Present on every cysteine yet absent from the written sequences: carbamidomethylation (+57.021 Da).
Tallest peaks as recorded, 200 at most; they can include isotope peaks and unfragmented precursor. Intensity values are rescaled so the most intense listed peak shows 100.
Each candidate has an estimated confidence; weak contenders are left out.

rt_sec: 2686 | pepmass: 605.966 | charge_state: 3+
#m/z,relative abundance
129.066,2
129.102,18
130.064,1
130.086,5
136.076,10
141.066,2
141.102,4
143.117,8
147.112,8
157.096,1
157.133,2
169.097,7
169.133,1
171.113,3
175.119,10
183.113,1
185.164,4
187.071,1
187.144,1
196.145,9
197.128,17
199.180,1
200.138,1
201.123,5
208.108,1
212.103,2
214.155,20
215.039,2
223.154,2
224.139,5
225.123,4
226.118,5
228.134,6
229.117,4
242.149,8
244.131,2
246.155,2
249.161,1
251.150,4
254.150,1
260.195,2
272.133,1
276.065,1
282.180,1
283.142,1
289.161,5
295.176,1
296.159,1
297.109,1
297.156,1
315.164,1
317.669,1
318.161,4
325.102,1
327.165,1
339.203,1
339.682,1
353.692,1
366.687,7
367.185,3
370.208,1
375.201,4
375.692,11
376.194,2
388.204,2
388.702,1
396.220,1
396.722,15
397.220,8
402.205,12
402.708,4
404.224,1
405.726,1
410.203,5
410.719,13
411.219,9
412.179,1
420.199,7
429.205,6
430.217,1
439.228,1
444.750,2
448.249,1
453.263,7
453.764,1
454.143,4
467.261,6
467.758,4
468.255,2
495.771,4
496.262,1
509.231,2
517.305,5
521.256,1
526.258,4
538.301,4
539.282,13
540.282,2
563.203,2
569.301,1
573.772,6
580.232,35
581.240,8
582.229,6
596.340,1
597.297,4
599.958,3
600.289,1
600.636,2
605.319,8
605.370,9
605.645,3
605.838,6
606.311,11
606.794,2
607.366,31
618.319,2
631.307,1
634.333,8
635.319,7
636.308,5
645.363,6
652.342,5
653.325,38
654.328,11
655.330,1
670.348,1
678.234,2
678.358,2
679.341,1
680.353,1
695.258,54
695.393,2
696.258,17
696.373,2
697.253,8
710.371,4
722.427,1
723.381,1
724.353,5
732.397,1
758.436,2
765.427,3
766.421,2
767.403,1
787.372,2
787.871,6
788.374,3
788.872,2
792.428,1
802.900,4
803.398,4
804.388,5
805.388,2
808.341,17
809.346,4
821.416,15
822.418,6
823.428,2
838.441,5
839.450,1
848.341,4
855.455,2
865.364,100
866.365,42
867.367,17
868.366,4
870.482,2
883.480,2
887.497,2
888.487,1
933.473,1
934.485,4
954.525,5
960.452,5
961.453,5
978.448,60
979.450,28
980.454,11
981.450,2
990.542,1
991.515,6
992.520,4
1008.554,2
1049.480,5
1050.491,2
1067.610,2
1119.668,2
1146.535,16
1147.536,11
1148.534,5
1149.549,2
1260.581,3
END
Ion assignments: 865.364 y7, 978.448 y8, 695.258 y5, 866.365 y7 isotope, 653.325 b6-NH3, 580.232 y4, 979.450 y8 isotope, 214.155 a2, 867.367 y7 2nd isotope, 696.258 y5 isotope, 808.341 y6, 1146.535 y10, 821.416 b8-NH3, 410.719 b8-H2O 2+, 539.282 b5-NH3, 1147.536 y10 isotope, 375.692 b7-NH3 2+, 654.328 b6-NH3 isotope, 980.454 y8 2nd isotope, 175.119 y1, 411.219 b8-H2O 2+ isotope, 143.117 internal-LG-CO, 581.240 y4 isotope, 242.149 b2, 420.199 y3, 169.097 internal-PA, 573.772 y10 2+, 467.261 b9-H2O 2+, 429.205 internal-ADKN, 822.418 b8-NH3 isotope, 991.515 b10-NH3, 787.871 y14 2+, 224.139 b2-H2O, 410.203 b4-H2O, 652.342 b6-H2O, 838.441 b8, 201.123 internal-ID-CO, 1049.480 y9, 1148.534 y10 2nd isotope, 289.161 y2, 538.301 b5-H2O, 225.123 b2-NH3, 809.346 y6 isotope, 495.771 b10-H2O 2+, 868.366 y7 3rd isotope, 992.520 b10-NH3 isotope, 467.758 b9-H2O 2+ isotope, 229.117 internal-ID, 848.341 y7-NH3, 375.201 b7-H2O 2+, 141.102 internal-PA-CO, 788.374 y14 2+ isotope, 599.958 precursor-H2O 3+, 171.113 internal-LG, 1260.581 y11, 981.450 y8 3rd isotope, 540.282 b5-NH3 isotope, 823.428 b8-NH3 2nd isotope, 678.234 y5-NH3, 244.131 internal-DK, 1008.554 b10, 1050.491 y9 isotope, 212.103 internal-NP, 376.194 b7-NH3 2+ isotope, 788.872 y14 2+ 2nd isotope, 563.203 y4-NH3, 282.180 internal-PAL, 315.164 internal-ADK, 496.262 b10-NH3 2+, 600.289 precursor-H2O 3+ isotope, 990.542 b10-H2O, 276.065 internal-DC, 296.159 b3-NH3, 670.348 b6, 339.203 internal-PALG, 187.071 internal-AD, 655.330 b6-NH3 2nd isotope, 767.403 b7, 839.450 b8 isotope, 295.176 b3-H2O, 272.133 y2-NH3, 283.142 internal-NPA, 396.220 internal-NPAL, 327.165 b6-NH3 2+
Plausible peptides:
* QLADKNPALGIDCMNR	near certain
Modified residues: only the fixed ones
Molecular formula: C74H126N24O25S2
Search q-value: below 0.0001
Protein's organism: Nasonia vitripennis
Stretches of unproven order: Q1-L2, A3-K5

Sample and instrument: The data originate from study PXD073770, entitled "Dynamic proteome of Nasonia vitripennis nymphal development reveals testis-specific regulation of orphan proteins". The sample originates from Nasonia vitripennis. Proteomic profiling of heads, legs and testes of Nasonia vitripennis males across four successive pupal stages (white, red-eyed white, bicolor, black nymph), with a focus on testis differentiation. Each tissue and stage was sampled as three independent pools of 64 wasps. The digesting enzyme was trypsin. Instrument used: Q Exactive HF.